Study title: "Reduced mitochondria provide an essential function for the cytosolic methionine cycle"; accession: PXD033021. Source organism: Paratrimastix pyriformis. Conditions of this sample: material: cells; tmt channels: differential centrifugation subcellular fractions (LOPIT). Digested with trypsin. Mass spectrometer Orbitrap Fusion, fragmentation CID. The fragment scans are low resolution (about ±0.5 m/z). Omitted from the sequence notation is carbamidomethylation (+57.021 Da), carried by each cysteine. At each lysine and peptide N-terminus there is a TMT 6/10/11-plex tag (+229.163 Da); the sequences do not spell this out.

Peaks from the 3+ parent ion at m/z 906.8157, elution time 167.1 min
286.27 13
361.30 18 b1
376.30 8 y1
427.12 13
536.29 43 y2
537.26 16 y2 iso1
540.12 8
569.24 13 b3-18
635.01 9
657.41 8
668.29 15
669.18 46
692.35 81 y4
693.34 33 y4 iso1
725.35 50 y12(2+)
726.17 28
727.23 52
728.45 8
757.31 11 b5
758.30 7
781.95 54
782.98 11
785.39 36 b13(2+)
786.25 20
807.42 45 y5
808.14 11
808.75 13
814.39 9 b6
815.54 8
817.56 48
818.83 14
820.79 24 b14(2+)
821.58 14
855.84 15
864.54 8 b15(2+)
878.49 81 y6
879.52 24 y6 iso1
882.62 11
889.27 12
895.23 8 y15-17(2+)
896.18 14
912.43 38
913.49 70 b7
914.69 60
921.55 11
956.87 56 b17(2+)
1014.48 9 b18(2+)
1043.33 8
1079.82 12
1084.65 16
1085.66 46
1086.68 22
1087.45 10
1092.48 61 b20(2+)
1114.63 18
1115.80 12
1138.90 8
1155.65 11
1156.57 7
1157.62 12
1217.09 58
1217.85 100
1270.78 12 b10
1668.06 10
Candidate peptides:
  MPEAVGVPMESIVASIAN[Deamidated]GVCK (prob. 0.98)
Modifications: deamidation on N18
Formula: C112[13C]8H202N26[15N]2O36S3
Precursor error: +1.7 ppm
Intensity explained: 44%
Backbone bonds with an ion: 13 of 21
From protein: fructose-bisphosphate aldolase (FBA, A0SNW9)
Taxon: Paratrimastix pyriformis
Precursor neutral mass: 2717.425 Da
Order not fixed by the main ion series: P2-V5, P8-E10, S11-V13, G19-V20